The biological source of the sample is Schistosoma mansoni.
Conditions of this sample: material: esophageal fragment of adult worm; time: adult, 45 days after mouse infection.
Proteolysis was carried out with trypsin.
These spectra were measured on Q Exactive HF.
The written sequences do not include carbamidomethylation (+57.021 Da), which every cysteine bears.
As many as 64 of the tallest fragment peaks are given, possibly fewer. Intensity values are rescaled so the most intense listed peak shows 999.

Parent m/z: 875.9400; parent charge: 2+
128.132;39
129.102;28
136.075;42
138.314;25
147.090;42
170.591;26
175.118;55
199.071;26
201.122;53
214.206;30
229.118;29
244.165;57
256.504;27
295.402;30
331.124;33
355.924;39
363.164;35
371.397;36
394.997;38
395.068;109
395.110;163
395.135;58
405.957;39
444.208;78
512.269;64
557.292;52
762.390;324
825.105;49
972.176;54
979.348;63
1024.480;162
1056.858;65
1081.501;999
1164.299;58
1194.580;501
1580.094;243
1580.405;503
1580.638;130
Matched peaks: 175.12 = y1; 762.39 = y7; 1024.48 = y9; 1081.50 = y10; 1194.58 = y11; 229.12 = b2; 444.21 = b4; 557.29 = b5; 201.12 = a2; 331.12 = internal DTN
Best match: IDTNLLGFN[+0.9840]GSASWVR [fairly confident, 90%]
Formula: C78H119N21O25
Calculated mass: 1749.8686 Da
Bonds covered: 7 of 15
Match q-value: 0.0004
Protein match: ANK_REP_REGION domain-containing protein (A0A3Q0KJ74)
Species: Schistosoma mansoni
Precursor neutral mass: 1749.865 Da
Order taken from the database: I1-D2, T3-N4, F8-N9, G10-V15